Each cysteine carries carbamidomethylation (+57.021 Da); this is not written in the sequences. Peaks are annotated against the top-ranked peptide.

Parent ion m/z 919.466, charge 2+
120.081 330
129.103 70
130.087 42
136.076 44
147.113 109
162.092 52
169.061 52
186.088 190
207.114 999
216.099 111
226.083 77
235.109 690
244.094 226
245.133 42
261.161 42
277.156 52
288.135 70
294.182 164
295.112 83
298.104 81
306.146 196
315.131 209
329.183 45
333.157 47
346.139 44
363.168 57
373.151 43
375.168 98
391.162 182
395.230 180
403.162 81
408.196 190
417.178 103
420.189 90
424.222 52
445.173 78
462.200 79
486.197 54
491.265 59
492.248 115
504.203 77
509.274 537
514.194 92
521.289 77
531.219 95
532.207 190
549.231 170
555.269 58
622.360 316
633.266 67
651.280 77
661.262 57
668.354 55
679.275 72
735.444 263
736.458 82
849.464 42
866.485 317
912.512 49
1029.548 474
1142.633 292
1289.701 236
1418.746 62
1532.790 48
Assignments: 207.114 [a2], 235.109 [b2], 509.274 [y4], 1029.548 [y8], 120.081 [immonium F], 866.485 [y7], 622.360 [y5], 1142.633 [y9], 735.444 [y6], 1289.701 [y10], 244.094 [int(NE)], 315.131 [int(ANE)], 306.146 [b3], 186.088 [int(AN)], 532.207 [b5-NH3], 408.196 [int(LYM)], 391.162 [int(NEF)], 395.230 [y3], 549.231 [b5], 294.182 [y2], 492.248 [y4-NH3], 216.099 [int(NT)], 147.113 [y1], 531.219 [b5-H2O], 420.189 [b4], 295.112 [int(YM)], 403.162 [b4-NH3], 462.200 [int(FANE)], 226.083 [int(NE-H2O)], 679.275 [b6-NH3], 129.103 [y1-H2O], 288.135 [b3-H2O], 1418.746 [y11], 491.265 [y4-H2O], 555.269 [int(FLYM)], 363.168 [int(NTF)], 424.222 [int(FLY)], 277.156 [y2-NH3], 1532.790 [y12], 333.157 [int(FAN)], 329.183 [int(INT)], 136.076 [immonium Y], 373.151 [int(NEF-H2O)], 245.133 [int(ML)], 130.087 [y1-NH3], 261.161 [int(FL)], 849.464 [y7-NH3]
ID: SFANEFLYMLINTFK
ID confidence: very strong
Modified residues: none
Formula: C88H128N18O23S
Calculated monoisotopic mass: 1836.9120 Da
Intensity explained: 87%
Bond coverage: 13 of 14
Residues whose order the peaks leave open: S1-F2

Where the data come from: The digest was prepared with trypsin. Fragmentation: HCD; instrument: Q Exactive HF-X.